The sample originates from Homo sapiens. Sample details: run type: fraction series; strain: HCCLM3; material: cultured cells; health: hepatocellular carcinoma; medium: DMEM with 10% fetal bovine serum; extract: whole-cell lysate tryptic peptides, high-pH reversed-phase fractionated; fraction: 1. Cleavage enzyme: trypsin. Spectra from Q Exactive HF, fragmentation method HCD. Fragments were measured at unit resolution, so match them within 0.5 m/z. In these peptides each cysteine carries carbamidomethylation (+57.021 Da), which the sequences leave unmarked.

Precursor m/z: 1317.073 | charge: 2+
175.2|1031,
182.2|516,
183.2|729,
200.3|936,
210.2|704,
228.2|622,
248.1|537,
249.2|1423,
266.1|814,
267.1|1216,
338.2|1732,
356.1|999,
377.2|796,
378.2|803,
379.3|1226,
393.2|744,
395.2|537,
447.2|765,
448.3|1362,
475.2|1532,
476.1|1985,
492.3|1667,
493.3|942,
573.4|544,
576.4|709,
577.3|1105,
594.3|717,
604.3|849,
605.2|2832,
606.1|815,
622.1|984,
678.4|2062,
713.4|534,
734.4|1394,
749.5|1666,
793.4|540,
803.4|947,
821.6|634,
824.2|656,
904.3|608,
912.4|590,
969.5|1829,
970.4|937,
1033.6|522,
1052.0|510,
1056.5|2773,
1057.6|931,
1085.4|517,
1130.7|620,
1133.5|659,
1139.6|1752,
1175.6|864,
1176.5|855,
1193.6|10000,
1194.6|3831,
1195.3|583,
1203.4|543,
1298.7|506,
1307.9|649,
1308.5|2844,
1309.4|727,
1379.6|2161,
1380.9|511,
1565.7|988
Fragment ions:
y1 +R	175.2
y3 +GF	379.3
y4 +L	492.3
y6 +GE	678.4
y7 +A	749.5
y8 +Y	912.4
y9 +G	969.5
y10 +S	1056.5
y11 +H	1193.6
y13 +AD	1379.6
y15 +GE	1565.7
y21(2+)	1139.6
y22(2+) +Q	1203.4
b2 +QV	228.2
b3 +Q	356.1
b4 +H	493.3
y11-18	1175.6
y21-18(2+)	1130.7
b2-18	210.2
b3-18	338.2
b4-17	476.1
b5-17	605.2
b6-17	734.4
a2	200.3
a5	594.3
b4-18 or y4-17	475.2
b5-18 or y5-17	604.3
b5-17 iso1	606.1
y9 iso1	970.4
y10 iso1	1057.6
y11 iso1	1194.6
Peptide: QVQHEESTEGEADHSGYAGELGFR
Est. probability: 99%
Lower-ranked matches: none in contention
Calculated mass: 2632.1426 Da; Intensity explained: 66%; Cleavages seen: 14 of 23; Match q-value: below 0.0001; Source protein: Ubiquitin recognition factor in ER-associated degradation protein 1 (UFD1, Q92890); Protein's organism: Homo sapiens; Measured neutral mass: 2632.131 Da; Order not fixed by the main ion series: Q1-V2, E5-E9, G10-E11, A12-D13, G19-E20, G22-F23